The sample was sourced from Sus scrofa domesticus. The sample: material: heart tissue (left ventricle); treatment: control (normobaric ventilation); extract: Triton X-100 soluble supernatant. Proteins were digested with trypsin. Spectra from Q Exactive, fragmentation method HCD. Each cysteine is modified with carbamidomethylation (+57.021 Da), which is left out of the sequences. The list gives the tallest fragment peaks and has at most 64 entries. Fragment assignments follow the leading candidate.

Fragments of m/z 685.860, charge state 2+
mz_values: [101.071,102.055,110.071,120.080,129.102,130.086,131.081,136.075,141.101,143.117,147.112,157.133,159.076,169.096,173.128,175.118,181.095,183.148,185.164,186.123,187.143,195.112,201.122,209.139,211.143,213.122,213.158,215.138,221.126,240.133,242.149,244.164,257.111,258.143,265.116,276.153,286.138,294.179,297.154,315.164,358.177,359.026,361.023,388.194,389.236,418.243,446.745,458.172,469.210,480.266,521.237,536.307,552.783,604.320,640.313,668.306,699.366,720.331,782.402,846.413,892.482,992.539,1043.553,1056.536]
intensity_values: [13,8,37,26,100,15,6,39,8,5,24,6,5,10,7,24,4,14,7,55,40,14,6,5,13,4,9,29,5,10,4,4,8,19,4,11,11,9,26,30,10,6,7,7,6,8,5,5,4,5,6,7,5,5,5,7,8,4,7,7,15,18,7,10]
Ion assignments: 102.055 (E immonium); 120.080 (F immonium); 129.102 (y1-H2O); 130.086 (y1-NH3); 136.075 (Y immonium); 147.112 (y1); 169.096 (b2-NH3); 186.123 (b2); 258.143 (y2-H2O); 276.153 (y2); 297.154 (b3-H2O); 315.164 (b3); 358.177 (internal PLM[Oxidation]); 389.236 (y3); 458.172 (internal M[Oxidation]YF); 521.237 (internal PLM[Oxidation]Y); 536.307 (y4); 668.306 (internal PLM[Oxidation]YF); 699.366 (y5); 782.402 (y6-CH4SO); 992.539 (y8-CH4SO); 1056.536 (y8)
Proposed sequence: GKEPLM[Oxidation]YFIEK
Confidence in the match: probable, 90%
Modified residues: oxidation on M6 | Theoretical neutral mass: 1369.6952 Da | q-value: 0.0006 | Residues the ladder does not order: G1-K2, P4-M6